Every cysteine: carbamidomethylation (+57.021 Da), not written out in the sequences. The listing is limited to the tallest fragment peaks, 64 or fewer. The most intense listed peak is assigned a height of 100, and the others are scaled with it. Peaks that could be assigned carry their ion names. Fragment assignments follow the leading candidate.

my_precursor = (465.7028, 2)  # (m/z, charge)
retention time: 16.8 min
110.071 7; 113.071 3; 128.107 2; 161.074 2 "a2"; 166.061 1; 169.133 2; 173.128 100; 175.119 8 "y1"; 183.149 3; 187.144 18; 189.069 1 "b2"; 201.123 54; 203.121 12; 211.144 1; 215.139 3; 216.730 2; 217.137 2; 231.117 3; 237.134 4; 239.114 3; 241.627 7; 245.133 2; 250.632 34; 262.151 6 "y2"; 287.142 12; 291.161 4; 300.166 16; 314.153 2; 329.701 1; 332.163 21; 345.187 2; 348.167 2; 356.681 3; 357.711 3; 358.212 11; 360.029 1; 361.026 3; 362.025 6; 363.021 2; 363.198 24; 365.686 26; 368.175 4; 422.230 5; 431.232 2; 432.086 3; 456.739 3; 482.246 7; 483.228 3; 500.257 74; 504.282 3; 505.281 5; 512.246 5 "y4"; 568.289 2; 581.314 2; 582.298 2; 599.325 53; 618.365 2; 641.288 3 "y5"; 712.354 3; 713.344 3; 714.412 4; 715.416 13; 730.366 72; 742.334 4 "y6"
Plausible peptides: {"GMTEYSSR": "90%"}
Mods: none
Elemental formula: C37H59N11O15S
Precursor mass error: -0.3 ppm
Share of listed intensity explained: 4%
From protein: Splicing factor SPF30 (A0A0F7SEP9)
Location: 246-253
Neutral mass: 929.391 Da
Stretches of unproven order: G1-M2, Y5-S6
Probably mixed in: SLMVHTSR, 2+, precursor 465.74. Ions: b2 201.12, b3 332.16, y3 363.20, b4 431.23, y4 500.26, b5 568.29, y5 599.33, y6 730.37

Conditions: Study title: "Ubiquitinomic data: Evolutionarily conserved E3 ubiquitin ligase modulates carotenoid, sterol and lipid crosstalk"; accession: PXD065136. The sample was sourced from Phaffia rhodozyma. Sample details: strain: CBS 6938; material: cells; time: 12 h culture; extract: K-ε-GG ubiquitin remnant peptide enrichment. Peptides were produced with trypsin as the protease. Run on Q Exactive HF-X, fragmented with HCD.